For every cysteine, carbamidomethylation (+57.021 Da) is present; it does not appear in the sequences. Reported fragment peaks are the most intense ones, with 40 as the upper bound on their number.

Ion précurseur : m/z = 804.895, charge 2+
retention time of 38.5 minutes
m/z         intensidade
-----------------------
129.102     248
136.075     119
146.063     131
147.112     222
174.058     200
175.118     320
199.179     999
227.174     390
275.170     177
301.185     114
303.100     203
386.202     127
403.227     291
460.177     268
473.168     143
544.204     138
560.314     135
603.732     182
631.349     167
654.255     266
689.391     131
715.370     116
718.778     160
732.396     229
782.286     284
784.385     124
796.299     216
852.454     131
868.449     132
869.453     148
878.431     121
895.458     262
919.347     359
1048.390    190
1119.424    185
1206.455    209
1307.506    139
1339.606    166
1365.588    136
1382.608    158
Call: LIEDNEYTAREGAK
How sure: tentative, 50%
Next best: IIEDNEYTAREGAK, tentative, 50%
Measured neutral mass: 1607.775 Da
Fragment annotation (best match):
y1-H2O: 129.10
Imm-Y: 136.08
y1: 147.11
a2: 199.18
b2: 227.17
y3: 275.17
y4-H2O: 386.20
y5: 560.31
y6: 631.35
y7-NH3: 715.37
y7: 732.40
y8-NH3: 878.43
y8: 895.46
y12-NH3: 1365.59
y12: 1382.61

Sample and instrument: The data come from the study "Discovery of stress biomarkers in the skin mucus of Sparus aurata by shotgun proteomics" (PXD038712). Taxonomy: Sparus aurata. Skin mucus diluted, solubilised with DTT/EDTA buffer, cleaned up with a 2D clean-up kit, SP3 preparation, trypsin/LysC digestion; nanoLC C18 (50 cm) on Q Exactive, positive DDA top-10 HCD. The proteins underwent trypsin digestion. Mass spectrometer: Q Exactive.